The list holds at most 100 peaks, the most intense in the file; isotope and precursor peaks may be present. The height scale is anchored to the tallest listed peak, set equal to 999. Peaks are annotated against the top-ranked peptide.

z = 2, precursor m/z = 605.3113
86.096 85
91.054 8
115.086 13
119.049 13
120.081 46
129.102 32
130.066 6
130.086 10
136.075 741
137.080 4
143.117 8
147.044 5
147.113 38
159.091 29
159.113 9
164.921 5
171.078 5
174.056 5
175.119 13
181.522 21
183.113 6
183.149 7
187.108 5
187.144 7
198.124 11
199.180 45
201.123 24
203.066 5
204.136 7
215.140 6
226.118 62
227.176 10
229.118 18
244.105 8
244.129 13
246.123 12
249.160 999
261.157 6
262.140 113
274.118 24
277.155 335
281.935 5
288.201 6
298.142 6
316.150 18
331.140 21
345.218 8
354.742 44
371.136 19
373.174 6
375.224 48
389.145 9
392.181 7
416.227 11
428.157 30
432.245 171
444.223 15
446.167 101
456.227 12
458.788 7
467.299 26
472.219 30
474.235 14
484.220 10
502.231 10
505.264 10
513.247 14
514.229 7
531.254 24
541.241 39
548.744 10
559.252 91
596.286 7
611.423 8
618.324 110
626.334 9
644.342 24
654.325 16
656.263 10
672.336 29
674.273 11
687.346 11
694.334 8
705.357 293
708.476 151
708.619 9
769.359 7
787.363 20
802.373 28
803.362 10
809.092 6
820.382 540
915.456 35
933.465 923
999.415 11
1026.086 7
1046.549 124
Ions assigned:
147.11: y1
262.14: y2
375.22: y3
432.25: y4
618.32: y5
705.36: y6
820.38: y7
933.47: y8
1046.55: y9
277.16: b2
505.26: b4
129.10: y1-18
130.09: y1-17
244.13: y2-18
687.35: y6-18
802.37: y7-18
803.36: y7-17
915.46: y8-18
249.16: a2
199.18: int LI-28
201.12: int ID-28
203.07: int DS
227.18: int LI
229.12: int ID
246.12: int SW-28
274.12: int SW
298.14: int IDS-18
316.15: int IDS
331.14: int SWG
371.14: int DSW-18
389.15: int DSW
444.22: int SWGI
446.17: int DSWG
472.22: int WGID
502.23: int IDSW
86.10: immonium L/I
136.08: immonium Y
159.09: immonium W
137.08: immonium Y isotope
Best match: YLIDSWGIDK (confident)
Modified residues: none
Calculated mass: 1208.6077 Da
Precursor error: +0.3 ppm
Share of listed intensity explained: 84%
Bonds covered: 9 of 9
Measured neutral mass: 1208.608 Da
Residues the ladder does not order: none

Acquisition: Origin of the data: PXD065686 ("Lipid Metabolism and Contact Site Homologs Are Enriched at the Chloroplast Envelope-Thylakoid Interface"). Biological source: Lathyrus oleraceus. Conditions of this sample: material: chloroplast membrane fraction; extract: sucrose gradient membrane fraction, in-gel tryptic digest. Proteins were subjected to digestion with trypsin. Instrument: Orbitrap Eclipse.